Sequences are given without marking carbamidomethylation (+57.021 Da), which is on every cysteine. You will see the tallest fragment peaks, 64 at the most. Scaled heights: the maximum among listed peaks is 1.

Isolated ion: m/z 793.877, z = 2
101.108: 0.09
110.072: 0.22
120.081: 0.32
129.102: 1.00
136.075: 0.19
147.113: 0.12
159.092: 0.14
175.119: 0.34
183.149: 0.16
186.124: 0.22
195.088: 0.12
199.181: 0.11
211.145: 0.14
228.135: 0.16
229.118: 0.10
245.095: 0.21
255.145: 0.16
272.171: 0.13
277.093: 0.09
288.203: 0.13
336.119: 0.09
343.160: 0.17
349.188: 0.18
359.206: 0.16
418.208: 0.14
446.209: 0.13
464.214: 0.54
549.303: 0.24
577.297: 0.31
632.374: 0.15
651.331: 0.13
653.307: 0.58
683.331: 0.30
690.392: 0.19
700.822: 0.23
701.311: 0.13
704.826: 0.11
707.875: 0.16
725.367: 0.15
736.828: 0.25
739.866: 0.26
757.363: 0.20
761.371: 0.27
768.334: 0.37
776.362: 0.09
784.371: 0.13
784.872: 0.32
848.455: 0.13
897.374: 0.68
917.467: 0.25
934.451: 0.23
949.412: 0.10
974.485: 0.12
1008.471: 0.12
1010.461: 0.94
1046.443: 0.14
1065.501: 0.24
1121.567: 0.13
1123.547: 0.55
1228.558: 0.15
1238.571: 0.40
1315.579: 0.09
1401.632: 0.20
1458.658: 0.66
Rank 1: KGYDIIEDMYSPR - 99%
Mods: none | Elemental formula: C70H107N17O23S | Cleavages seen: 12 of 12 | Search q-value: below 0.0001 | Residues the ladder does not order: none
Fragment annotation:
175.12: y1
272.17: y2
359.21: y3
653.31: y5
768.33: y6
897.37: y7
1010.46: y8
1123.55: y9
1238.57: y10
1401.63: y11
1458.66: y12
186.12: b2
349.19: b3
464.21: b4
577.30: b5
934.45: b8
1065.50: b9
1228.56: b10
1315.58: b11
255.15: y2-NH3
446.21: b4-H2O
101.11: a1
549.30: a5
784.87: p-H2O^2
229.12: internal-DI
336.12: internal-GYD
136.08: immonium Y

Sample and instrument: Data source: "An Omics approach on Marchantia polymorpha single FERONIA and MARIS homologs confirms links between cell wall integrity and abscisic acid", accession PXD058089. Sample from Marchantia polymorpha. Experimental condition: run type: fraction series; material: thallus with rhizoids; pooled conditions: Tak-1, Tak-2, Mpfer-1, Mpmri-1; extract: strong cation exchange fractionation; fraction: SCX fraction 8. Digestion was done with trypsin. The peptide ions were fragmented by HCD; the mass spectrometer was Q Exactive Plus.